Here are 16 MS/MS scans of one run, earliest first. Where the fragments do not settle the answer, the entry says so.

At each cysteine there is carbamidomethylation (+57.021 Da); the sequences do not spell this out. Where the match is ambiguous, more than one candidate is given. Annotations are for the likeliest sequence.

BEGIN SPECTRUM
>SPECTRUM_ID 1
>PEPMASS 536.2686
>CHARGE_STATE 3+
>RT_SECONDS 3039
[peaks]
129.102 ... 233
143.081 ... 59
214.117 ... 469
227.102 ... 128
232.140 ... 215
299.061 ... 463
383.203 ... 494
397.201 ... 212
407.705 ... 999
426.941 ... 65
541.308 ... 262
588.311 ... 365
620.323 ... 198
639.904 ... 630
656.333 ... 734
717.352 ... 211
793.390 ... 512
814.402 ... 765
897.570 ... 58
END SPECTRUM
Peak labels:
| m/z | ion |
|---|---|
| 227.102 | internal PE |
| 232.140 | y2 |
| 397.201 | b7(2+) |
| 407.705 | y7(2+) |
| 541.308 | b5 |
| 588.311 | y5 |
| 656.333 | b6 |
| 717.352 | y6 |
| 793.390 | b7 |
| 814.402 | y7 |
Sequence: GRLVDDHPEVQEGR, fairly confident, 90%
Mods: none; Formula: C66H107N23O24; Monoisotopic mass: 1605.7859 Da

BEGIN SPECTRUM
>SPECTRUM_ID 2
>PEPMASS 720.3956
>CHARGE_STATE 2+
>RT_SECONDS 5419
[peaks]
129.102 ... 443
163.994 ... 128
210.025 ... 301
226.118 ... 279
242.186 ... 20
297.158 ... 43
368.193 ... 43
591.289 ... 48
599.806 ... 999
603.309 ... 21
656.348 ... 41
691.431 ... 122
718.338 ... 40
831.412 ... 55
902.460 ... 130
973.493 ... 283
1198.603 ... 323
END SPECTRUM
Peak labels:
| m/z | ion |
|---|---|
| 226.118 | internal PQ |
| 242.186 | b2 |
| 297.158 | internal PQA |
| 368.193 | internal PQAA |
| 591.289 | y11-NH3(2+) |
| 599.806 | y11(2+) |
| 603.309 | y5 |
| 656.348 | y12(2+) |
| 718.338 | y6 |
| 831.412 | y7 |
| 902.460 | y8 |
| 973.493 | y9 |
| 1198.603 | y11 |
Sequence: KLPQAAIDEEVAR, confident, 99%
Mods: none; Formula: C62H106N18O21; Monoisotopic mass: 1438.7780 Da

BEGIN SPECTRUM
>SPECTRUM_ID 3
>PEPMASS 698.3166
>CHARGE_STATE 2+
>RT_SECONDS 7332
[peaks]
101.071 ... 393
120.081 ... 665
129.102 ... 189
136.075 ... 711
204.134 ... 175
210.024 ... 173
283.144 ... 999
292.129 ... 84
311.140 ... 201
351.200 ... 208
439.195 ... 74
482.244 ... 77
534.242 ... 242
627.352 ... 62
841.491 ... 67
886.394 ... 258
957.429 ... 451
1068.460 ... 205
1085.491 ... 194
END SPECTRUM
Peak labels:
| m/z | ion |
|---|---|
| 101.071 | Imm-Q |
| 120.081 | Imm-F |
| 129.102 | y1-H2O |
| 136.075 | Imm-Y |
| 204.134 | y2 |
| 283.144 | a2 |
| 292.129 | internal YQ |
| 311.140 | b2 |
| 351.200 | y3 |
| 439.195 | b3 |
| 482.244 | y4 |
| 534.242 | y10-H2O(2+) |
| 886.394 | y8 |
| 957.429 | y9 |
| 1068.460 | y10-NH3 |
| 1085.491 | y10 |
Sequence: FYQASTSEMFGK, confident, 99%
Mods: none; Formula: C63H90N14O20S; Monoisotopic mass: 1394.6177 Da

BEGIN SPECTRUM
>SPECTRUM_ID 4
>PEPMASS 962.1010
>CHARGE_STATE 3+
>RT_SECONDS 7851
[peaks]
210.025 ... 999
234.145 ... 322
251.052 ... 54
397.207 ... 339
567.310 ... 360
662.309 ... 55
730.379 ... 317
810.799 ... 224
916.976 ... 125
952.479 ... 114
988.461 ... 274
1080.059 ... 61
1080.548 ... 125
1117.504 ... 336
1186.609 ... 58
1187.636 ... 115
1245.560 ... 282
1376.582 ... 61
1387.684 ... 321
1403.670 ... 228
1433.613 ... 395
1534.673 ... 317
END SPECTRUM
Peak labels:
| m/z | ion |
|---|---|
| 234.145 | y2 |
| 397.207 | y3 |
| 567.310 | y5 |
| 730.379 | y6 |
| 988.461 | y8 |
| 1117.504 | y9 |
| 1245.560 | y10 |
| 1433.613 | y12 |
| 1534.673 | y13 |
Sequence: QFAKPSPNYSTETGMQEEEYGLYSK, fairly confident, 90%
Mods: none; Formula: C127H186N30O45S; Monoisotopic mass: 2883.2909 Da

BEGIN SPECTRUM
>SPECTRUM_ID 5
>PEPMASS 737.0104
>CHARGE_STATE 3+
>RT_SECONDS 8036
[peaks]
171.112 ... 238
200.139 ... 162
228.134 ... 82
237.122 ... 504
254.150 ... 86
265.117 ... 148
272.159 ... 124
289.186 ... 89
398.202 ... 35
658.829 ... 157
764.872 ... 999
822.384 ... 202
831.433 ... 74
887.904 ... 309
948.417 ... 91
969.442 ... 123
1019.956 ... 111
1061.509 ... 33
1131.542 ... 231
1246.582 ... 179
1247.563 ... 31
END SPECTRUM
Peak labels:
| m/z | ion |
|---|---|
| 171.112 | b2 |
| 200.139 | y2-H2O |
| 228.134 | internal NL |
| 237.122 | internal TY-CO |
| 254.150 | b3-H2O |
| 265.117 | internal TY |
| 272.159 | b3 |
| 289.186 | y3 |
| 398.202 | internal PDGK |
| 658.829 | y12(2+) |
| 764.872 | y14(2+) |
| 822.384 | y15(2+) |
| 831.433 | y7 |
| 887.904 | y16(2+) |
| 969.442 | y17(2+) |
| 1019.956 | y18(2+) |
| 1131.542 | y10 |
Sequence: VATYMDPDGKGQDWNLEAAK, fairly confident, 90%
Mods: none; Formula: C96H145N25O33S; Monoisotopic mass: 2208.0157 Da

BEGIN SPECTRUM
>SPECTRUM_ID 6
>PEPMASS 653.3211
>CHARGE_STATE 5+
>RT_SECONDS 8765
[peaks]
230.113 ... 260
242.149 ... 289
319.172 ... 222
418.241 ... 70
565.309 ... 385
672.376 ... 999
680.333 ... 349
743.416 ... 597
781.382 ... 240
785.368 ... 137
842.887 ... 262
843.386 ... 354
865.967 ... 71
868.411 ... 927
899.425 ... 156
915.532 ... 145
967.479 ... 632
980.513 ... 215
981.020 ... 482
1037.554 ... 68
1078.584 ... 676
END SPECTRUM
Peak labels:
| m/z | ion |
|---|---|
| 230.113 | b2 |
| 242.149 | internal QI |
| 319.172 | y3 |
| 418.241 | y4 |
| 565.309 | y5 |
| 680.333 | y6 |
| 781.382 | y7 |
| 868.411 | y8 |
| 967.479 | y9 |
Sequence: QTAMHSELHKQIDYVASQEVVSTDFVGSR, fairly confident, 90%
Mods: none; Formula: C140H220N40O48S; Monoisotopic mass: 3261.5724 Da

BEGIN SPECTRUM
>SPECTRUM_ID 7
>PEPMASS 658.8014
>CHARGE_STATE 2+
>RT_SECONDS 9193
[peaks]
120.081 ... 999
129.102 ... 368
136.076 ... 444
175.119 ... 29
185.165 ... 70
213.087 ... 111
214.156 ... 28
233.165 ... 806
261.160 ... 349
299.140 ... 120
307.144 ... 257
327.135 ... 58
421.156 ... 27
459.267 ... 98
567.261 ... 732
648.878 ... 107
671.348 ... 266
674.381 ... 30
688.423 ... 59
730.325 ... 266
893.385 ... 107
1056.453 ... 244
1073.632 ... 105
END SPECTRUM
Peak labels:
| m/z | ion |
|---|---|
| 120.081 | Imm-F |
| 129.102 | y1-H2O |
| 136.076 | Imm-Y |
| 233.165 | a2 |
| 261.160 | b2 |
| 299.140 | internal YY-CO |
| 307.144 | y2 |
| 327.135 | internal YY |
| 421.156 | internal PYC |
| 567.261 | y4 |
| 730.325 | y5 |
| 893.385 | y6 |
| 1056.453 | y7 |
Sequence: FLYYYPYCK, confident, 99%
Mods: only the fixed ones; Formula: C67H85N11O15S; Monoisotopic mass: 1315.5947 Da

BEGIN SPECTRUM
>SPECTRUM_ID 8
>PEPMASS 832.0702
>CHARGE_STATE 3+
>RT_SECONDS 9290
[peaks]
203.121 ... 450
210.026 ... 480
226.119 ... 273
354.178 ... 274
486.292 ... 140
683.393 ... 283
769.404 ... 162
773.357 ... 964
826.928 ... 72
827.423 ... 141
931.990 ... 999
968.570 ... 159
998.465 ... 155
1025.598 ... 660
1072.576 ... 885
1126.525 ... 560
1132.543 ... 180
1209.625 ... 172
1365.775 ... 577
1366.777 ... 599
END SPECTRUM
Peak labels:
| m/z | ion |
|---|---|
| 203.121 | a2 |
| 769.404 | y14(2+) |
| 826.928 | y15(2+) |
| 827.423 | y15(2+) iso1 |
| 931.990 | y17(2+) |
| 1072.576 | y9 |
| 1132.543 | y21(2+) |
| 1209.625 | y10 |
Sequence: VMNGDDPLDASAVHPEAYPLVQR, fairly confident, 90%
Mods: none; Formula: C108H168N30O36S; Monoisotopic mass: 2493.1958 Da

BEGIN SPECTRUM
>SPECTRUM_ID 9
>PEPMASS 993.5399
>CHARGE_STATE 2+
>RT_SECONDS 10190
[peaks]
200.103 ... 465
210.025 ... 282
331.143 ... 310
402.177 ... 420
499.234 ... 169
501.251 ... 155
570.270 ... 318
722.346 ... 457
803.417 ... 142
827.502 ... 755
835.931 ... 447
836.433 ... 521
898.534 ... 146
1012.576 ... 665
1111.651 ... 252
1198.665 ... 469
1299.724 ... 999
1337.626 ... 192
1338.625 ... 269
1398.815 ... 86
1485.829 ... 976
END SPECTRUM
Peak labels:
| m/z | ion |
|---|---|
| 200.103 | b2 |
| 331.143 | b3 |
| 402.177 | b4 |
| 501.251 | b5 |
| 570.270 | b6-H2O |
| 827.502 | y8 |
| 898.534 | y9 |
| 1012.576 | y10 |
| 1111.651 | y11 |
| 1198.665 | y12 |
| 1299.724 | y13 |
| 1398.815 | y14 |
| 1485.829 | y15 |
Sequence: AQMAVSVTSVNAPALQALSK, confident, 99%
Mods: none; Formula: C85H148N24O28S; Monoisotopic mass: 1985.0616 Da

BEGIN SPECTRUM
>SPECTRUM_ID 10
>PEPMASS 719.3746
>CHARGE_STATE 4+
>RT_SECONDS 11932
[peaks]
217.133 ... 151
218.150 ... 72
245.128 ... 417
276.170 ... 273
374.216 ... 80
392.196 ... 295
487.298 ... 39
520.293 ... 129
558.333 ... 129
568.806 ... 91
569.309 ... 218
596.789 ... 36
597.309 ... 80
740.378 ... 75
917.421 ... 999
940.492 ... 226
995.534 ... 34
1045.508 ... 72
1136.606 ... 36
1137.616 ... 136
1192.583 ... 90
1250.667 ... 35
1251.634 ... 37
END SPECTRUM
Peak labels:
| m/z | ion |
|---|---|
| 374.216 | y3 |
| 487.298 | y4 |
| 558.333 | y5 |
| 940.492 | y19(2+) |
| 995.534 | b10 |
| 1045.508 | y21-H2O(2+) |
| 1250.667 | b13 |
Sequence: IGFAVAHAIDPSAPAVAGLDDEAQALAQR, tentative, 60%

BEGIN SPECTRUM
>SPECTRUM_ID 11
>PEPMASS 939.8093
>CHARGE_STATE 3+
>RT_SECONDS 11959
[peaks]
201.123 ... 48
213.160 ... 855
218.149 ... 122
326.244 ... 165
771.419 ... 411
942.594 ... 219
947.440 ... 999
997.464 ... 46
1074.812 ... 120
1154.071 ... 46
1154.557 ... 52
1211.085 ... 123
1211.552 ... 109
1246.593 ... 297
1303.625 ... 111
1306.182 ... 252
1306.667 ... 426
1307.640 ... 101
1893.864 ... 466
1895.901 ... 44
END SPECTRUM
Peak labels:
| m/z | ion |
|---|---|
| 201.123 | y2-NH3 |
| 213.160 | b2 |
| 218.149 | y2 |
| 326.244 | b3 |
| 947.440 | y15(2+) |
| 1211.085 | y20(2+) |
| 1246.593 | y21(2+) |
| 1893.864 | y15 |
Sequence: VLIANSNLVPHWANWEHFNELDAK, fairly confident, 90%
Mods: none; Formula: C130H189N35O36; Monoisotopic mass: 2816.4034 Da

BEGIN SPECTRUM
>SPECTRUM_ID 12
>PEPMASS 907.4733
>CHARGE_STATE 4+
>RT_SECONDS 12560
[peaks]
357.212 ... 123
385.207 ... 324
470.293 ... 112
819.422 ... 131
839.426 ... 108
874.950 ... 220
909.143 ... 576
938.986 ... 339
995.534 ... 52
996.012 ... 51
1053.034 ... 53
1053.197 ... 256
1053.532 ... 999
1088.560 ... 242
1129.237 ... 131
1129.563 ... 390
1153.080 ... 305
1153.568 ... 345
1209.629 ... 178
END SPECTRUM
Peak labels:
| m/z | ion |
|---|---|
| 357.212 | b3 |
| 470.293 | b4 |
| 819.422 | b15(2+) |
| 839.426 | y15(2+) |
| 874.950 | y16(2+) |
| 938.986 | y17(2+) |
| 995.534 | y18(2+) |
| 1053.034 | y19(2+) |
| 1053.197 | y29(3+) |
| 1088.560 | y20(2+) |
| 1129.237 | y31(3+) |
| 1129.563 | y31(3+) iso1 |
| 1153.080 | y21(2+) |
| 1209.629 | b11 |
Sequence: IKDLPADKQAEIEADIQALYAERPALAMVNSDK, fairly confident, 90%
Mods: none; Formula: C158H260N42O53S; Monoisotopic mass: 3625.8662 Da

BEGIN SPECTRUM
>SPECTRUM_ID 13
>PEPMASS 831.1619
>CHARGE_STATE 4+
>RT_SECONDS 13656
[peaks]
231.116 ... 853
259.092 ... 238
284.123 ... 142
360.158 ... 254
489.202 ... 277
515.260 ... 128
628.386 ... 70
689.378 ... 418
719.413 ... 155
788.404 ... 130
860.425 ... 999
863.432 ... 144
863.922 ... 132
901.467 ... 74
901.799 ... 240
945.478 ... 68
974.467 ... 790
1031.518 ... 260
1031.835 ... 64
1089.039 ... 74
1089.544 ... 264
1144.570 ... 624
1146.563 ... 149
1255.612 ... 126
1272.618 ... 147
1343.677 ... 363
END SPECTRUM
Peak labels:
| m/z | ion |
|---|---|
| 231.116 | b2 |
| 259.092 | internal EE |
| 284.123 | internal PEG |
| 360.158 | b3 |
| 489.202 | b4 |
| 515.260 | y5 |
| 860.425 | y8 |
| 863.432 | y17(2+) |
| 901.467 | y26(3+) |
| 974.467 | y9 |
| 1089.039 | y21(2+) |
| 1144.570 | y11 |
| 1255.612 | y12-NH3 |
| 1343.677 | y13 |
Sequence: MVEEMGLELITHVNPEGVAQGINPFTHGSSK, fairly confident, 90%
Mods: none; Formula: C144H229N39O47S2; Monoisotopic mass: 3320.6169 Da

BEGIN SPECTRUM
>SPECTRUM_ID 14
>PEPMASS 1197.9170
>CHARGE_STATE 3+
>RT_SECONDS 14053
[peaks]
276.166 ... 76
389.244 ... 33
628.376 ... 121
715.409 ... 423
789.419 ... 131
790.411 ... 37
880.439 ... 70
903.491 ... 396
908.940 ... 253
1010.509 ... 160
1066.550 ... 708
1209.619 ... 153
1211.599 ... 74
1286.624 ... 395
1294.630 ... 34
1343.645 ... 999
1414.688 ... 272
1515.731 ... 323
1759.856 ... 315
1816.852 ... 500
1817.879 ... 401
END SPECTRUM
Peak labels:
| m/z | ion |
|---|---|
| 276.166 | y2 |
| 389.244 | y3 |
| 628.376 | y6 |
| 715.409 | y7 |
| 880.439 | y17(2+) |
| 903.491 | y9 |
| 908.940 | y18(2+) |
| 1066.550 | y10 |
| 1211.599 | y11-H2O |
| 1286.624 | y12 |
| 1343.645 | y13 |
| 1414.688 | y14 |
| 1515.731 | y15 |
| 1759.856 | y17 |
| 1816.852 | y18 |
Sequence: VCEGFANQGVIDLTTGIGPFTAGGYYSTSPAAITR, leaning, 65%; VCEGFANQGVIDLTTGLGPFTAGGYYSTSPAAITR, doubtful, 20%

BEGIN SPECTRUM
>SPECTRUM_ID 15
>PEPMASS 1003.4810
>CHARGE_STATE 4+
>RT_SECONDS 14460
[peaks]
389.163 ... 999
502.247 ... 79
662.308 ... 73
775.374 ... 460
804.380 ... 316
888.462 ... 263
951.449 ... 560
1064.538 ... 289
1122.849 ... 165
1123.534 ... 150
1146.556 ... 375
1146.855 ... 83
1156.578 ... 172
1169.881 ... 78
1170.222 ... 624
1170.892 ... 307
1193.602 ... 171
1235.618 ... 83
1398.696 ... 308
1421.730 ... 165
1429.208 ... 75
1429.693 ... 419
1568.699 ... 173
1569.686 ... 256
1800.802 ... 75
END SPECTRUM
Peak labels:
| m/z | ion |
|---|---|
| 389.163 | b3 |
| 502.247 | b4 |
| 804.380 | y6 |
| 951.449 | y7 |
| 1064.538 | y8 |
| 1193.602 | y9 |
| 1568.699 | y12 |
Sequence: MAWLAAGAVPGKVEKVDASELATM[Oxidation]DEMELFYDHLEK, tentative, 45%; MAWLAAGAVPGKVEKVDASELATMDEM[Oxidation]ELFYDHLEK, doubtful, 10%

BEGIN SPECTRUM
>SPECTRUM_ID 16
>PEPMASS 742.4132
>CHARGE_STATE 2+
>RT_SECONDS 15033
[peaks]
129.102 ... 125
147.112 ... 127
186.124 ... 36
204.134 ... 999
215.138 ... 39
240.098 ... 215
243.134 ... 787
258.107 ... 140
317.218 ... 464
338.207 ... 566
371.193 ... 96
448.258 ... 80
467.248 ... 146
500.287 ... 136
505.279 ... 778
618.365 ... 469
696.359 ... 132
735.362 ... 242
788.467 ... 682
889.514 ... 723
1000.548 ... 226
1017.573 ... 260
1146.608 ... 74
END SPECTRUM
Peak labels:
| m/z | ion |
|---|---|
| 129.102 | y1-H2O |
| 147.112 | y1 |
| 186.124 | y2-H2O |
| 204.134 | y2 |
| 215.138 | internal LE-CO |
| 240.098 | internal EQ-H2O |
| 243.134 | internal LE |
| 258.107 | internal EQ |
| 317.218 | y3 |
| 338.207 | b3 |
| 371.193 | internal LEQ |
| 448.258 | y4 |
| 467.248 | b4 |
| 500.287 | y10-H2O(2+) |
| 505.279 | y5 |
| 618.365 | y6 |
| 696.359 | b6 |
| 735.362 | b7-H2O |
| 788.467 | y8 |
| 889.514 | y9 |
| 1000.548 | y10-NH3 |
| 1017.573 | y10 |
| 1146.608 | y11 |
Sequence: [Gln->pyro-Glu]-QILEQTGLLGMIGK, confident, 99%
Mods: cyclisation to pyroglutamate on the N-terminus; Formula: C66H114N16O20S; Monoisotopic mass: 1482.8116 Da

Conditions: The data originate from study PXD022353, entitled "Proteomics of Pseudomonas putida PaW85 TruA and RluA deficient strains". The sample derives from Pseudomonas putida KT2440. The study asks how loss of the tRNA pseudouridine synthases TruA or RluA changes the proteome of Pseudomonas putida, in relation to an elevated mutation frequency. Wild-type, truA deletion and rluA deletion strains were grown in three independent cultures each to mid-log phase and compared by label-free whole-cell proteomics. The sample: strain: PaW85 (KT2440 isogenic); material: whole cells; genotype: rluA deletion; medium: M9 glucose + casamino acids; time: mid-log phase. Digestion protease: trypsin. Data acquired on LTQ Orbitrap XL.